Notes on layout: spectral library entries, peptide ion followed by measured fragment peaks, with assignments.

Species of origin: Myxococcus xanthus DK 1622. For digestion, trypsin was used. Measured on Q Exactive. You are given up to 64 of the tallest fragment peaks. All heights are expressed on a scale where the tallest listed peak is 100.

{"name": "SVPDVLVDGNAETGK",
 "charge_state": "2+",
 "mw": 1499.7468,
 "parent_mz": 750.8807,
 "m_z": [110.072,120.081,129.103,136.076,147.113,157.134,159.113,171.113,175.119,185.093,185.166,186.087,187.108,200.140,201.124,213.087,213.160,218.150,229.116,229.131,235.107,249.159,257.125,263.103,269.106,272.171,284.159,305.182,312.155,328.197,356.191,381.181,393.190,397.245,425.239,496.310,524.305,537.769,639.336,657.831,676.326,686.372,706.366,721.412,774.329,791.353,795.421,796.427,797.421,860.472,872.417,890.423,909.503,994.450,1003.504,1056.579,1057.570,1102.565,1143.598,1144.611,1145.598,1217.593,1243.659,1314.650],
 "ab": [22,6,36,39,15,5,33,5,23,17,6,24,11,4,16,88,6,7,4,5,12,13,31,6,7,6,7,15,100,13,5,4,5,7,46,7,13,5,4,24,16,4,4,45,5,88,16,32,17,5,5,66,18,5,43,11,15,17,21,43,13,6,13,7],
 "ion": ["","","y(1)-H2O","","y(1)","","a(2)","","","","","","b(2)","","","","","","","","","","","","","","b(3)","y(3)","int VPD","","","b(4)-H2O","","","int PDVL","","int PDVLV","","int PDVLVD","y(13)²⁺","y(7)","","","","y(8)-NH3","y(8)","","","","","y(9)-H2O","y(9)","","","y(10)","","","y(11)","","","","y(12)","","y(13)"]}
ID confidence: 0.99